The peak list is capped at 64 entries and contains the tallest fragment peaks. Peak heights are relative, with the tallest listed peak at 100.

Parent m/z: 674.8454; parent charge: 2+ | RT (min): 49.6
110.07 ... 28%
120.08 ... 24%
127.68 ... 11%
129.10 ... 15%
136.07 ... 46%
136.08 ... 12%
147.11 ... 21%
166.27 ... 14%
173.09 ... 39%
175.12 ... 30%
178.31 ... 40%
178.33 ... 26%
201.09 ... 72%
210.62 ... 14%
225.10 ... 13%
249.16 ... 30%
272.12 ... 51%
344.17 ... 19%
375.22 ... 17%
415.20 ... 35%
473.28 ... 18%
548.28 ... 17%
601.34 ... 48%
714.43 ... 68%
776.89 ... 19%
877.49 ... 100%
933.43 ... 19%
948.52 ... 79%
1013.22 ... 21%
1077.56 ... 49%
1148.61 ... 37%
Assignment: AEAEAYLQQAVR
Conf.: confident
Modifications: none | Molecular formula: C58H93N17O20 | Matched intensity: 62% | Bonds covered: 8 of 11 | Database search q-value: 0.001 | Observed mass: 1347.676 Da | Stretches of unproven order: A1-E2, Q9-V11
Peak assignments:
| m/z | ion |
|---|---|
| 175.12 | y1 |
| 473.28 | y4 |
| 601.34 | y5 |
| 714.43 | y6 |
| 877.49 | y7 |
| 948.52 | y8 |
| 1077.56 | y9 |
| 1148.61 | y10 |
| 201.09 | b2 |
| 272.12 | b3 |
| 173.09 | a2 |
| 136.07 | Imm-Y |

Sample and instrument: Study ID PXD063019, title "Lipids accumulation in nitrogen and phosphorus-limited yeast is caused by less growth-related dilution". Species listed for the study: Yarrowia lipolytica and Rhodotorula toruloides. Experimental condition: strain: IFO0880; material: cells; method: label-free data-dependent acquisition, Orbitrap Fusion Lumos. The protease used was trypsin. Which fragmentation method? HCD.